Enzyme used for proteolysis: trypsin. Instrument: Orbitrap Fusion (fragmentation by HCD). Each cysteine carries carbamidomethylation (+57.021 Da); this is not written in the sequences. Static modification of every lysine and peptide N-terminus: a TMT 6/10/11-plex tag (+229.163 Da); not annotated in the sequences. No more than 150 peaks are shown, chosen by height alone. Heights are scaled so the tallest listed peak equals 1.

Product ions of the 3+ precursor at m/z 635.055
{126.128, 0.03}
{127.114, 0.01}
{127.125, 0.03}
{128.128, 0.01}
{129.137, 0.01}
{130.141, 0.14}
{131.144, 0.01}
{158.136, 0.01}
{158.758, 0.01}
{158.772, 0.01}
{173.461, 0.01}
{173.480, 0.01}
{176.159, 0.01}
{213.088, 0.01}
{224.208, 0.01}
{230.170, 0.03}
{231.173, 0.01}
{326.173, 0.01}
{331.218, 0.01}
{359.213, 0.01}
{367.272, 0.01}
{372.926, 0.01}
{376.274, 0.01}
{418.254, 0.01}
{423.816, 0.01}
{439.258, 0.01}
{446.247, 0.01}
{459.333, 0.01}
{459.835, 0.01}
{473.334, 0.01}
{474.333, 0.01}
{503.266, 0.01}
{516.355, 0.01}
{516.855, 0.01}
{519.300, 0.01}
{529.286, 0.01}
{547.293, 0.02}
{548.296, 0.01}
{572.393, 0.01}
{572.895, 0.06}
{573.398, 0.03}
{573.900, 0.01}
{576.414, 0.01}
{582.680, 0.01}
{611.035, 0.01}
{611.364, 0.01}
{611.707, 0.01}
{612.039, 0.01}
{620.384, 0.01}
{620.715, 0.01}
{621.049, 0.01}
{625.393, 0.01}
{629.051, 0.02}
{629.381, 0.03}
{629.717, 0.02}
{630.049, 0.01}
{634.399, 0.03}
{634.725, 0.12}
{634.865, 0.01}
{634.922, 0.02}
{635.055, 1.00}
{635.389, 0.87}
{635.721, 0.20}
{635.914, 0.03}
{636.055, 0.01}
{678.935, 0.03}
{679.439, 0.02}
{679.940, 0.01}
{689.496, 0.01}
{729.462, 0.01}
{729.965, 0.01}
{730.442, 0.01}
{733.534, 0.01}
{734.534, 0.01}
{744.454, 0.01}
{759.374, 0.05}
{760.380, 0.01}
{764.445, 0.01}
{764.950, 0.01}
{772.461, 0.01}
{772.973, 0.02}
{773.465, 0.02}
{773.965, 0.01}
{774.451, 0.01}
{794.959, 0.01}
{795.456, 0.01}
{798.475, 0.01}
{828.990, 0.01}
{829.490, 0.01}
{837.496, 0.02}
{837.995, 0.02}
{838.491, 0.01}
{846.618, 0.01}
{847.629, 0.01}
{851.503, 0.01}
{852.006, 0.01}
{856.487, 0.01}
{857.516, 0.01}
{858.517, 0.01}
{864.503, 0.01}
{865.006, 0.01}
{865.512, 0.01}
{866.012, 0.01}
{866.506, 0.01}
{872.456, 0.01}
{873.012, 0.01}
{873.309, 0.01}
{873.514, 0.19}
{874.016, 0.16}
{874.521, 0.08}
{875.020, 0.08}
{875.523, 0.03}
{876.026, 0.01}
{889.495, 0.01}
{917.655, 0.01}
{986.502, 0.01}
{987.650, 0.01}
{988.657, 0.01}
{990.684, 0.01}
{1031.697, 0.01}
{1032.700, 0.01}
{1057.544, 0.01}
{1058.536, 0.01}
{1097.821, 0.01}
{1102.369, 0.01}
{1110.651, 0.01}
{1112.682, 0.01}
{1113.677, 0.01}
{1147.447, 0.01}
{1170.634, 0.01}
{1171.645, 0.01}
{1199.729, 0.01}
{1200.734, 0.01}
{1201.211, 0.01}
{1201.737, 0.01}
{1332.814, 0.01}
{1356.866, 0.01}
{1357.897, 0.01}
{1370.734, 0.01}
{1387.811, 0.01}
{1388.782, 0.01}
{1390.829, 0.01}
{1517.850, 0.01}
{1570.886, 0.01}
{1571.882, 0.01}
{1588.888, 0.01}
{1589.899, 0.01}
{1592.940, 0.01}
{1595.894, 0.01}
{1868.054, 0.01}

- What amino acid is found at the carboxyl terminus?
  Lysine [K].

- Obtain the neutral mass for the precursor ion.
  M = (m/z − 1.00728) × 3 = 1902.143 Da.

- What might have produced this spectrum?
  {"ESTPDINALKK": "99%"}

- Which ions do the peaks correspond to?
  635.055 [parent 3+]; 635.389 [parent 3+ 13C]; 635.721 [parent 3+ 13C2]; 130.141 [reporter]; 572.895 [y6 2+]; 759.374 [b5]; 127.125 [reporter]; 678.935 [y8 2+]; 126.128 [reporter]; 629.381 [parent-NH3 3+]; 230.170 [tag ion]; 573.398 [y6 2+ 13C]; 629.717 [parent-NH3 3+ 13C]; 772.973 [y10 2+]; 547.293 [b3]; 679.439 [y8 2+ 13C]; 629.051 [parent-H2O 3+]; 760.380 [b5 13C]; 376.274 [y1]; 764.445 [b10 2+]; 359.213 [b1]; 733.534 [y2]; 764.950 [b10 2+ 13C]; 872.456 [b6]; 630.049 [parent-NH3 3+ 13C2]; 446.247 [b2]; 516.355 [y5 2+]; 1356.866 [y8]; 1031.697 [y5]; 1057.544 [b8]; 519.300 [a3]; 846.618 [y3]; 129.137 [reporter]; 917.655 [y4]; 729.965 [y9 2+ 13C]; 423.816 [y3 2+]; 729.462 [y9 2+]; 636.055 [parent 3+ 13C3]; 516.855 [y5 2+ 13C]; 986.502 [b7]; 331.218 [a1]; 459.333 [y4 2+]; 459.835 [y4 2+ 13C]; 1170.634 [b9]; 679.940 [y8 2+ 13C2]; 131.144 [reporter]; 573.900 [y6 2+ 13C2]; 367.272 [y2 2+]; 326.173 [int(PDI)]; 734.534 [y2 13C]; 1032.700 [y5 13C]; 1171.645 [b9 13C]; 213.088 [int(PD)]; 847.629 [y3 13C]; 529.286 [b3-H2O]; 418.254 [a2]; 128.128 [reporter]; 231.173 [tag ion 13C]; 548.296 [b3 13C]

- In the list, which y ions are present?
  y1, y2, y3, y4, y5, y6, y8, y9 and y10.

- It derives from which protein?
  Serine hydroxymethyltransferase (shmt, Q8W4V3), residues 487 to 497.